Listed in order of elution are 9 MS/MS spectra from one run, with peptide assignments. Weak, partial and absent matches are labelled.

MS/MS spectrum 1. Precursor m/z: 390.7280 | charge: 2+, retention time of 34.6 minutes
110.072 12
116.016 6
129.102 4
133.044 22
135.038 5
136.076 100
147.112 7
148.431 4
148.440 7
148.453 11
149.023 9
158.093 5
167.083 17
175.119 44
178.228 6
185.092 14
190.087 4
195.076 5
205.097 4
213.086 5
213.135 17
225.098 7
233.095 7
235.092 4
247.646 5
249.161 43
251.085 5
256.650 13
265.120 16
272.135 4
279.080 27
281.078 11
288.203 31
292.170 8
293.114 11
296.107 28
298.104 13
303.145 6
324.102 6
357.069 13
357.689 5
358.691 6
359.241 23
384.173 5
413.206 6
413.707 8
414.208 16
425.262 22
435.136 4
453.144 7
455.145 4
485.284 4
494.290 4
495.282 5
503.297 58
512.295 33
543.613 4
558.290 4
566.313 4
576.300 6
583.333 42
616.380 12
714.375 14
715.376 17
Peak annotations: 175.119 -> y_1, 288.203 -> y_2, 359.241 -> y_3, 503.297 -> y_5, 616.380 -> y_6, 158.093 -> y_1-NH3, 485.284 -> y_5-H2O, 249.161 -> a_2, 136.076 -> Y immonium
Proposed peptides:
1. YLSGALR as its M+1 isotope (98%)
Intensity explained: 36%
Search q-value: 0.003
Protein: Secretoglobin, family 2B, member 15 (Scgb2b15, S4R2G1)
Protein's organism: Mus musculus

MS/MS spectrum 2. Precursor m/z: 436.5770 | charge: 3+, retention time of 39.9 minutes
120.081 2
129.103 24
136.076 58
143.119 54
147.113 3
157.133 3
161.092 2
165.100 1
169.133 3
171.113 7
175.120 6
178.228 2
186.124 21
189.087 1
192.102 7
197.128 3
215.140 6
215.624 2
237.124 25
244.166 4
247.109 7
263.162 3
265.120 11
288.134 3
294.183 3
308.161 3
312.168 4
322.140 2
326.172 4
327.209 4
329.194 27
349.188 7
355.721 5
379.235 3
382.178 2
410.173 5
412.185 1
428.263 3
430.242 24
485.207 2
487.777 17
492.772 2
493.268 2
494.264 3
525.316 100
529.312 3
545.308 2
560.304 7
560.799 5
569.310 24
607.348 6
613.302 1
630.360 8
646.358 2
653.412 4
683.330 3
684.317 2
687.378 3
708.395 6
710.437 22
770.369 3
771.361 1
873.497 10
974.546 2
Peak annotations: 175.120 -> y_1, 329.194 -> y_3, 165.100 -> y_3(2+), 428.263 -> y_4, 525.316 -> y_5, 263.162 -> y_5(2+), 653.412 -> y_6, 327.209 -> y_6(2+), 710.437 -> y_7, 355.721 -> y_7(2+), 873.497 -> y_8, 974.546 -> y_9, 487.777 -> y_9(2+), 569.310 -> y_10(2+), 171.113 -> b_2, 312.168 -> y_3-NH3, 560.304 -> y_10-H2O(2+), 560.799 -> y_10-NH3(2+), 143.119 -> a_2, 169.133 -> int. PV-CO, 186.124 -> int. GK, 197.128 -> int. PV, 237.124 -> int. YT-CO, 247.109 -> int. YT-H2O, 265.120 -> int. YT, 294.183 -> int. PVP, 322.140 -> int. TYG, 349.188 -> int. YGK, 485.207 -> int. YTYG, 136.076 -> Y immonium
Proposed peptides:
1. GLYTYGKPVPGR (99%)
Precursor error: +4.4 ppm
Intensity explained: 75%
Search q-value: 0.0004
Protein: Alpha-2-macroglobulin (A2M, Q7SIH1)
Protein's organism: Bos taurus

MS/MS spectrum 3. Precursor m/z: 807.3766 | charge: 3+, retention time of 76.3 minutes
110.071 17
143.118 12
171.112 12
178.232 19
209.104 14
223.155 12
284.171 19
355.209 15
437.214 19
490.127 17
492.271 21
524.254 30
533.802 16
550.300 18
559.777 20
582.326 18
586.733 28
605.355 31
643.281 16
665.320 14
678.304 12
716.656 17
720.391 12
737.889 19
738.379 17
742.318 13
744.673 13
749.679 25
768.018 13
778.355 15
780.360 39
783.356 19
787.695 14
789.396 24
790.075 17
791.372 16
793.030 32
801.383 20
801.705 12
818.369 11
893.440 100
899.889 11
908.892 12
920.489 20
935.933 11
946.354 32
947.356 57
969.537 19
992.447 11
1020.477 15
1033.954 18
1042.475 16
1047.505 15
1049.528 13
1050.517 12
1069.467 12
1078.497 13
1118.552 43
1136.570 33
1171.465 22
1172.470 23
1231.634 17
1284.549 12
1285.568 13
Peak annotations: none made
Proposed peptides: none found

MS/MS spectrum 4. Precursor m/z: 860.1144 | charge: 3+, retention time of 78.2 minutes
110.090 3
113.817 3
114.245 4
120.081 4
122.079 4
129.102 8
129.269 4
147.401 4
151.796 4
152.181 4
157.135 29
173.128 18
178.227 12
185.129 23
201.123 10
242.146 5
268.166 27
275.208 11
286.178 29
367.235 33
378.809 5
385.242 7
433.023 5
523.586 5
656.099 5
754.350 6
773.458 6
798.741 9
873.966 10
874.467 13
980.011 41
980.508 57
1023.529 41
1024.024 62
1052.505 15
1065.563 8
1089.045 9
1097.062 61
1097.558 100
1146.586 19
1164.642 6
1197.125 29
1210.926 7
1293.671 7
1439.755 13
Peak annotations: 275.208 -> y_2, 773.458 -> y_7, 1065.563 -> y_9, 1164.642 -> y_10, 1439.755 -> y_12, 873.966 -> y_15(2+), 980.011 -> y_17(2+), 1023.529 -> y_18(2+), 1097.062 -> y_19(2+), 1146.586 -> y_20(2+), 1197.125 -> y_21(2+), 185.129 -> b_2, 286.178 -> b_3, 385.242 -> b_4, 129.102 -> y_1-H2O, 268.166 -> b_3-H2O, 367.235 -> b_4-H2O, 157.135 -> a_2, 173.128 -> int. TV-CO, 201.123 -> int. TV, 120.081 -> F immonium, 874.467 -> y_15(2+) M+1, 980.508 -> y_17(2+) M+1, 1024.024 -> y_18(2+) M+1, 1097.558 -> y_19(2+) M+1
Proposed peptides:
1. AITVFSPDGHLFQVEYAQEAVKK as its M+1 isotope (90%)
Intensity explained: 85%

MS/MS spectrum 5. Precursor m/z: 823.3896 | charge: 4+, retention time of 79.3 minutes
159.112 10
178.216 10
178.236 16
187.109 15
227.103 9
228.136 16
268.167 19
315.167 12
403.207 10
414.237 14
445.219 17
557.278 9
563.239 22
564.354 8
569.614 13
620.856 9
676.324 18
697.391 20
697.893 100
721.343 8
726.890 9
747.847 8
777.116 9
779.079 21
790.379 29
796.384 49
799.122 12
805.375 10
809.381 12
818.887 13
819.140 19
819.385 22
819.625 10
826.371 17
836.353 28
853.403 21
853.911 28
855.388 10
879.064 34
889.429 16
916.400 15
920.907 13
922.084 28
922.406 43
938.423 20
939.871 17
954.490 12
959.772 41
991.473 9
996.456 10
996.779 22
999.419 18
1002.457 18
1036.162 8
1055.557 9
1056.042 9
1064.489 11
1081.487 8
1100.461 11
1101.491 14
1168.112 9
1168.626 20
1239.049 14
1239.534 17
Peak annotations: 403.207 -> y_4, 563.239 -> y_5, 676.324 -> y_6, 836.353 -> y_7, 999.419 -> y_8, 1100.461 -> y_9, 939.871 -> y_15(2+), 1081.487 -> y_18(2+), 1239.049 -> y_21(2+), 826.371 -> y_21(3+), 855.388 -> y_22(3+), 879.064 -> y_23(3+), 922.084 -> y_24(3+), 959.772 -> y_25(3+), 1002.457 -> y_26(3+), 1064.489 -> y_28(3+), 187.109 -> b_2, 414.237 -> b_4, 268.167 -> b_3-H2O, 159.112 -> a_2, 818.887 -> precursor-H2O(4+), 819.140 -> precursor-NH3(4+), 315.167 -> int. SVQ, 819.385 -> precursor-NH3(4+) M+1
Proposed peptides:
1. VSVQLEASPAFLAVPEKEQETYC(cam)IC(cam)GNGR and a potassium ion in place of a proton (+37.956 Da), position not fixed by the fragments (90%)
Protein: Alpha-2-macroglobulin (A2M, Q7SIH1)
Protein's organism: Bos taurus

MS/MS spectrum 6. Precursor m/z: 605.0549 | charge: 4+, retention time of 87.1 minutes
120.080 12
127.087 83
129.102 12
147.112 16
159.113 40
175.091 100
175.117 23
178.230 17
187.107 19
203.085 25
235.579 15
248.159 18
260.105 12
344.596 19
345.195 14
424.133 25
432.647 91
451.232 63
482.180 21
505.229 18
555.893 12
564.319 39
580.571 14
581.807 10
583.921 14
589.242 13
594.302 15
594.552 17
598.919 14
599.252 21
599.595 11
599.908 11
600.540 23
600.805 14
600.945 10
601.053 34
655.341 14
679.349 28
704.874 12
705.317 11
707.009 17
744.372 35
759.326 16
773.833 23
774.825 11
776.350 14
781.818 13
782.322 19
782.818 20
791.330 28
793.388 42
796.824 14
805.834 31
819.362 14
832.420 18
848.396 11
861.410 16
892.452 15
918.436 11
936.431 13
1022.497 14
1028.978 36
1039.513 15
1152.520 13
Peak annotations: 147.112 -> y_1, 248.159 -> y_2, 581.807 -> y_11(2+), 655.341 -> y_12(2+), 704.874 -> y_13(2+), 744.372 -> y_21(3+), 187.107 -> b_2, 1028.978 -> b_20(2+), 129.102 -> y_1-H2O, 159.113 -> a_2, 120.080 -> F immonium
Proposed peptides:
1. SVLGDVGITEVFSDRADLSGITK plus a calcium ion in place of two protons (+37.947 Da), site not determined (40%)

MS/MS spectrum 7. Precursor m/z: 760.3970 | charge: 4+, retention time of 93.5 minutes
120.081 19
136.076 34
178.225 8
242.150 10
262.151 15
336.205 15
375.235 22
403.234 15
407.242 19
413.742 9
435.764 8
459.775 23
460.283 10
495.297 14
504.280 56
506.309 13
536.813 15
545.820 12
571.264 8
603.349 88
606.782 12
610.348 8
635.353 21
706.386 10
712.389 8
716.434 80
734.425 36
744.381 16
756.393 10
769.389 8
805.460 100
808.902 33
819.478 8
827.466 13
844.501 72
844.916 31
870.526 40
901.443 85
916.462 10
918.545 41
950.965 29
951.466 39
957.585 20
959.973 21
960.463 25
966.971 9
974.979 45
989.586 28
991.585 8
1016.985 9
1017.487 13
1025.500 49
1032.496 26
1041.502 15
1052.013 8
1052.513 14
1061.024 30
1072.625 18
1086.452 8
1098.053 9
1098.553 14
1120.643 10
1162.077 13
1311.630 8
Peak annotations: 262.151 -> y_2, 375.235 -> y_3, 504.280 -> y_4, 603.349 -> y_5, 716.434 -> y_6, 844.501 -> y_7, 957.585 -> y_8, 1120.643 -> y_9, 808.902 -> y_14(2+), 901.443 -> y_16(2+), 974.979 -> y_17(2+), 1025.500 -> y_18(2+), 1061.024 -> y_19(2+), 336.205 -> b_3, 407.242 -> b_4, 506.309 -> b_5, 635.353 -> b_6, 734.425 -> b_7, 805.460 -> b_8, 403.234 -> b_8(2+), 918.545 -> b_9, 459.775 -> b_9(2+), 989.586 -> b_10, 495.297 -> b_10(2+), 545.820 -> b_11(2+), 916.462 -> b_18(2+), 959.973 -> b_19(2+), 1041.502 -> b_20(2+), 1098.053 -> b_21(2+), 1162.077 -> b_22(2+), 827.466 -> y_7-NH3, 413.742 -> y_7-H2O(2+), 1016.985 -> y_18-NH3(2+), 1052.013 -> y_19-H2O(2+), 1052.513 -> y_19-NH3(2+), 1072.625 -> b_11-H2O, 536.813 -> b_11-H2O(2+), 610.348 -> b_12-H2O(2+), 950.965 -> b_19-H2O(2+), 951.466 -> b_19-NH3(2+), 1032.496 -> b_20-H2O(2+), 242.150 -> int. LQ, 120.081 -> F immonium, 136.076 -> Y immonium, 1017.487 -> y_18-NH3(2+) M+1, 1098.553 -> b_21(2+) M+1
Proposed peptides:
1. VVHAVEVALATFNAESNGSYLQLVEISR plus a sodium ion in place of a proton (+21.982 Da), site not determined (90%)
Protein: Alpha-2-HS-glycoprotein (AHSG, P12763)
Protein's organism: Bos taurus

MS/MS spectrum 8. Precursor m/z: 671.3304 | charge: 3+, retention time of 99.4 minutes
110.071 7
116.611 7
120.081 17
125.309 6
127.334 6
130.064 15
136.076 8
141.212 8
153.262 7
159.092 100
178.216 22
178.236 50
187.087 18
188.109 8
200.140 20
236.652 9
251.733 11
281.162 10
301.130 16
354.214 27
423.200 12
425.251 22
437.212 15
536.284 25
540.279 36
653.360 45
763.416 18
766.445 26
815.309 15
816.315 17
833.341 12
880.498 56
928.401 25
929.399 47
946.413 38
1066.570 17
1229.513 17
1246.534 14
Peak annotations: 354.214 -> y_3, 425.251 -> y_4, 540.279 -> y_5, 653.360 -> y_6, 766.445 -> y_7, 880.498 -> y_8, 1066.570 -> y_9, 946.413 -> b_8, 1246.534 -> b_10, 815.309 -> b_7-H2O, 928.401 -> b_8-H2O, 1229.513 -> b_10-NH3, 301.130 -> int. WN, 423.200 -> int. DAHV, 437.212 -> int. LDAH, 110.071 -> H immonium, 159.092 -> W immonium
Proposed peptides:
1. WGTVC(cam)DNLWNLLDAHVV (99%)
Precursor error: +3.6 ppm
Intensity explained: 59%
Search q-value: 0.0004
Protein: Galectin-3-binding protein (Lgals3bp, Q07797)
Protein's organism: Mus musculus

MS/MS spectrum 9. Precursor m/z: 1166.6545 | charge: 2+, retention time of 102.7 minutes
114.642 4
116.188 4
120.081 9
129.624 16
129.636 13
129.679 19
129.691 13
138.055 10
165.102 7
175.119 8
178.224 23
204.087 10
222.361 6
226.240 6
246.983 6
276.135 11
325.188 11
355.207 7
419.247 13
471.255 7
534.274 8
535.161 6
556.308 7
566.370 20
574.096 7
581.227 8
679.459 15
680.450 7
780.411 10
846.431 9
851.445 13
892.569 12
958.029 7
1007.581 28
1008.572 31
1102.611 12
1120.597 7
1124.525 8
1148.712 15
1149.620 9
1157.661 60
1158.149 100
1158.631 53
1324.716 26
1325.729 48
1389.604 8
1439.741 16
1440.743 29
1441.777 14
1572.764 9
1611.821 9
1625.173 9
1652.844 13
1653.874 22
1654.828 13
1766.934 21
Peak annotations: 175.119 -> y_1, 419.247 -> y_3, 534.274 -> y_4, 780.411 -> y_6, 851.445 -> y_7, 1120.597 -> y_10, 1324.716 -> y_12, 1439.741 -> y_13, 1652.844 -> y_15, 566.370 -> b_5, 679.459 -> b_6, 892.569 -> b_8, 1007.581 -> b_9, 1102.611 -> y_10-H2O, 325.188 -> int. PNL, 120.081 -> F immonium, 1325.729 -> y_12 M+1, 1440.743 -> y_13 M+1
Proposed peptides:
1. KPNLILNVDGFIGVAFVDMLR as its M+1 isotope (99%)
Intensity explained: 33%
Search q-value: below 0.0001
Protein: ATP-citrate synthase (Acly, Q91V92)
Protein's organism: Mus musculus

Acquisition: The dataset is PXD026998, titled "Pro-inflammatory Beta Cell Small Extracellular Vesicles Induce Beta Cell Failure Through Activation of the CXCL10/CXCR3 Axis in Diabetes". Organism: Mus musculus. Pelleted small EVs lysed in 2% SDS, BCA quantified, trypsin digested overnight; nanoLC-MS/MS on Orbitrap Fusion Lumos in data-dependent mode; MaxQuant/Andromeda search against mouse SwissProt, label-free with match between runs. Proteins were proteolysed with trypsin. Acquired on Orbitrap Fusion Lumos with HCD.